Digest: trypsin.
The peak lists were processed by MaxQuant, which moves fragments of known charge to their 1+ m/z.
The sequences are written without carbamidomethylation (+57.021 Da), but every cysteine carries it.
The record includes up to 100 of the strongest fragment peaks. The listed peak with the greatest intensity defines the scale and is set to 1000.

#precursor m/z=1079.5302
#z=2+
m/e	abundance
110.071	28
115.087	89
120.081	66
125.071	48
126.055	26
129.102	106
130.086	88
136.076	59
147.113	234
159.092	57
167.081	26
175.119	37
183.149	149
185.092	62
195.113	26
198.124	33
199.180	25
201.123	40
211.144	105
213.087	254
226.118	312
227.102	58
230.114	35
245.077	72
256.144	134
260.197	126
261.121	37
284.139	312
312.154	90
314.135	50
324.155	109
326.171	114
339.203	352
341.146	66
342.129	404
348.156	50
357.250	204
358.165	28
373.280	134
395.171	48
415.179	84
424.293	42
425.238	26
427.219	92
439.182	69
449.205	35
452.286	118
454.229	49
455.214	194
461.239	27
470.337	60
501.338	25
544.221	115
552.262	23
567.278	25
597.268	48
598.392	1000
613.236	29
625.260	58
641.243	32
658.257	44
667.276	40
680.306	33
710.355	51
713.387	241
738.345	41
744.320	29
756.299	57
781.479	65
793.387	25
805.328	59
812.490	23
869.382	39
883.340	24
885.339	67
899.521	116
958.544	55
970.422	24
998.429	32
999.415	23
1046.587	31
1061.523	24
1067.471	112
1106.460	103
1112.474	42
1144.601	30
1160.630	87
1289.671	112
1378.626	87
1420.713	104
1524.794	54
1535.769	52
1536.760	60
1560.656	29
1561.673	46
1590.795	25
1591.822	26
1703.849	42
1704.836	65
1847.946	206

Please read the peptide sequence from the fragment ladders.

A neutral mass of 2157.046 Da follows from the precursor at m/z 1079.5302 with charge 2+.

Reading the y ions from the C-terminus, with water plus a proton (19.018) as the start:
y1 147.113: +128.095 = K
y2 260.197: +113.084 = L/I
y3 373.280: +113.083 = L/I
y4 501.338: +128.058 = Q
y5 598.392: +97.054 = P
y7 812.490: +214.098 = possibly D + V (order not shown)
y8 899.521: +87.031 = S
y9 1046.587: +147.066 = F
y10 1160.630: +114.043 = N
y11 1289.671: +129.041 = E
y12 1420.713: +131.042 = M
y14 1703.849: +283.136 = possibly P + W (order not shown)
From the last y ion up to MH+: 454.20 = an open gap

From the N-terminus, the b series, with one proton (1.007) as its origin:
b2 211.144: +210.137 = possibly L/I + P (order not shown)
b3 326.171: +115.027 = D
b4 455.214: +129.043 = E
b5 552.262: +97.048 = P
b6 738.345: +186.083 = W
b7 869.382: +131.037 = M
b8 998.429: +129.047 = E
b9 1112.474: +114.045 = N
b? 1560.656: +448.182 = an open gap

What the steps support is {210.137}DEPWMENFS{214.098}PQLLK; they leave the rest open. Each L may be isoleucine.

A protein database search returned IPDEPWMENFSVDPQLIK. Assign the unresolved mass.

210.137 = IP (calculated 210.137)
214.098 = VD (calculated 214.095)
Peptide mass: 2157.045 Da (calculated).

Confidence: confident
Fragment annotation: y5 at 598.39 | PDE internal at 342.13 | PQL internal at 339.20 | y1 at 147.11 | b4 at 455.21 | a2 at 183.15 | y3 at 373.28 | y2 at 260.20 | PQLI internal at 452.29 | y8 at 899.52 | EPWM internal at 544.22 | b3 at 326.17 | y11 at 1289.67 | y1-H2O at 129.10 | b2 at 211.14 | y12 at 1420.71 | a4 at 427.22 | VDP internal at 312.15 | y1-NH3 at 130.09 | y10 at 1160.63 | PWM internal at 415.18 | PDEP internal at 439.18 | immonium F at 120.08 | DPQ internal at 341.15 | PWMENF internal at 805.33 | PDEPW internal at 625.26 | immonium W at 159.09 | PDEPWM internal at 756.30 | a6 at 710.36 | DPQL internal at 454.23 | y14 at 1703.85 | b9 at 1112.47 | b6 at 738.35 | b7 at 869.38 | FSVD internal at 449.21 | b8 at 998.43 | y9 at 1046.59 | b13 at 1560.66 | y4 at 501.34 | y7 at 812.49 | b5 at 552.26